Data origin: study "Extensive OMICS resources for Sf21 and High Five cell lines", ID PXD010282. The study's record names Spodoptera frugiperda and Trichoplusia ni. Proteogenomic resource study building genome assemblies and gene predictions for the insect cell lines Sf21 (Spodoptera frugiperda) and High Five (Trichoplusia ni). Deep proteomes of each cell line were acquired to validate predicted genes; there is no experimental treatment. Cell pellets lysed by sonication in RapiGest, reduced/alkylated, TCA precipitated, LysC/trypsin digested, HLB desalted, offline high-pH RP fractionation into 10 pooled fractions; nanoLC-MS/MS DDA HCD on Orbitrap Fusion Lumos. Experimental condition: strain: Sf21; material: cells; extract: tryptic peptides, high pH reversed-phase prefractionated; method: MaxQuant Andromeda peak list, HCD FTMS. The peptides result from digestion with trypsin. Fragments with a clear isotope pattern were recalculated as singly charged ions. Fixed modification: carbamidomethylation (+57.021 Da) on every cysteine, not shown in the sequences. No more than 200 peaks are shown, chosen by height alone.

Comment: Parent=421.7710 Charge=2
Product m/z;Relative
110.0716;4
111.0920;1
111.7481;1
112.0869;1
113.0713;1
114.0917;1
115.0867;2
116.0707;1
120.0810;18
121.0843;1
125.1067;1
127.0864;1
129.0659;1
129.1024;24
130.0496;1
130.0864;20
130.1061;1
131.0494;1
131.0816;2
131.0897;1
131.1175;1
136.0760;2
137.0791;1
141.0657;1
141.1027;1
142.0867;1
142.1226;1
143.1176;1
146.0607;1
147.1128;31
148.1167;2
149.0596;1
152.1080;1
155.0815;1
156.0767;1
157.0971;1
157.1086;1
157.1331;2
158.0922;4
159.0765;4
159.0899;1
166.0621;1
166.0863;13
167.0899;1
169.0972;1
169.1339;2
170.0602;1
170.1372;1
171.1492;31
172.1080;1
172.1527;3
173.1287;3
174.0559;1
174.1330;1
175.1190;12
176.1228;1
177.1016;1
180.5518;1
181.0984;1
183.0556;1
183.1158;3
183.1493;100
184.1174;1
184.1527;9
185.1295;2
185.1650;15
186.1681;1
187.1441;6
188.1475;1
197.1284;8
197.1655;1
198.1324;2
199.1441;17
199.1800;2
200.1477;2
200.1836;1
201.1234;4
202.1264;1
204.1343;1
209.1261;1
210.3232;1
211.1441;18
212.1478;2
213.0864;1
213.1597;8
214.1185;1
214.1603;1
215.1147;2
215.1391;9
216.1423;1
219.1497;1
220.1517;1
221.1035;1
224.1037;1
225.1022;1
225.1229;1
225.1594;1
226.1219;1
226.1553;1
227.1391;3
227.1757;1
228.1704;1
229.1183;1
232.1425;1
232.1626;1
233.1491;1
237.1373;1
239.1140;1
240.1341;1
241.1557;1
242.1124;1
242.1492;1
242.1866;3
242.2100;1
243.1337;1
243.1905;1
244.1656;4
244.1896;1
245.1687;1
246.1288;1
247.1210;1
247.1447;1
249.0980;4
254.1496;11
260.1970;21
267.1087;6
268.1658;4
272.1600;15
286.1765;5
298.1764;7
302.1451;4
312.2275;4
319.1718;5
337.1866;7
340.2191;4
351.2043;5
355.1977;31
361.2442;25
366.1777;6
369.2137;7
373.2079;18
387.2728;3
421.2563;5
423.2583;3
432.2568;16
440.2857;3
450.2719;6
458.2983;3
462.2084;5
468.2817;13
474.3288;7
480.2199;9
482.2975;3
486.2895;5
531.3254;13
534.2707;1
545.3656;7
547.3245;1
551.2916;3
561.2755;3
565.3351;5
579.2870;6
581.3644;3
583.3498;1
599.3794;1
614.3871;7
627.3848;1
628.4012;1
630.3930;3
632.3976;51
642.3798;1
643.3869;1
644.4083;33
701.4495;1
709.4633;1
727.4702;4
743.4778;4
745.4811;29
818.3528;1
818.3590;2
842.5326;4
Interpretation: PLSALTLK
How sure: almost certain, 99%
Theoretical neutral mass: 841.5273 Da
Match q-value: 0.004
Neutral mass: 841.527 Da
Annotated peaks:
- 129.1024: y1-18
- 130.0864: y1-17
- 130.1061: y1-18 M+1
- 131.0816: internal-SA-28
- 141.0657: internal-SA-18
- 147.1128: y1
- 148.1167: y1 M+1
- 157.1331: internal-AL-28
- 159.0765: internal-SA
- 173.1287: internal-LS-28
- 174.1330: internal-LS-28 M+1
- 183.1493: a2
- 184.1527: a2 M+1
- 185.1295: internal-AL
- 187.1441: internal-LT-28
- 188.1475: internal-LT-28 M+1
- 197.1284: internal-LT-18
- 198.1324: internal-LT-18 M+1
- 201.1234: internal-LS
- 202.1264: internal-LS M+1
- 211.1441: b2
- 212.1478: b2 M+1
- 215.1391: internal-LT
- 216.1423: internal-LT M+1
- 242.1866: y2-18
- 243.1905: y2-18 M+1
- 254.1496: internal-LSA-18
- 260.1970: y2
- 268.1658: internal-ALT-18
- 272.1600: internal-LSA
- 286.1765: internal-ALT
- 298.1764: b3
- 351.2043: b4-18
- 361.2442: y3
- 369.2137: b4
- 373.2079: internal-SALT
- 474.3288: y4
- 482.2975: b5
- 545.3656: y5
- 565.3351: b6-18
- 583.3498: b6
- 614.3871: y6-18
- 632.3976: y6
- 727.4702: y7-18
- 745.4811: y7
- 842.5326: parent